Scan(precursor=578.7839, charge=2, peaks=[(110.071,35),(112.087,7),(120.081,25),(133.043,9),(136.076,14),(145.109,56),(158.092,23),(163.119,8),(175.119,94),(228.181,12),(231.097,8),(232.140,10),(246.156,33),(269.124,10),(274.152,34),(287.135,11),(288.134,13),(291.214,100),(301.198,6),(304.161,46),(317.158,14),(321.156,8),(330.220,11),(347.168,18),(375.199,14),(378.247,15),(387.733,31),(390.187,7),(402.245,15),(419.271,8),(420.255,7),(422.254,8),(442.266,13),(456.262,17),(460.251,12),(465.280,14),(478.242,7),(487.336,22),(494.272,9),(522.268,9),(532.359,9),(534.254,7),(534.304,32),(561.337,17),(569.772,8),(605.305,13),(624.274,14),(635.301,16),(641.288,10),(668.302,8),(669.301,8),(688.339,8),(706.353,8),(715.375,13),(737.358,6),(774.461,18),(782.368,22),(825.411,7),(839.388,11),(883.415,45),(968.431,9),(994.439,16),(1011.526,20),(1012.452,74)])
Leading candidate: [+144.1021]-ETFTTEER
ID confidence: firm
Explained intensity: 39%
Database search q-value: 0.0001
Protein: 2-oxoadipate dehydrogenase complex component E1 (Dhtkd1, A2ATU0)
Protein positions: 157-164
Organism: Mus musculus
Neutral mass: 1155.553 Da
Stretches of unproven order: T5-E6
Peak labels:
112.087,immonium R-NH3
120.081,immonium F
145.109,whole tag
158.092,y1-NH3
175.119,y1
246.156,a1
274.152,b1
287.135,y2-NH3
304.161,y2
375.199,b2
494.272,a3
522.268,b3
534.254,y4
605.305,b4-H2O
635.301,y5
706.353,b5-H2O
782.368,y6
883.415,y7

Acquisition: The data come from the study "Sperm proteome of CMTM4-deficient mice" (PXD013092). The sample derives from Mus musculus. Conditions of this sample: material: sperm; itraq mix: Cmtm4 knockout and wild type. The peptides result from digestion with trypsin. Instrument used: Q Exactive.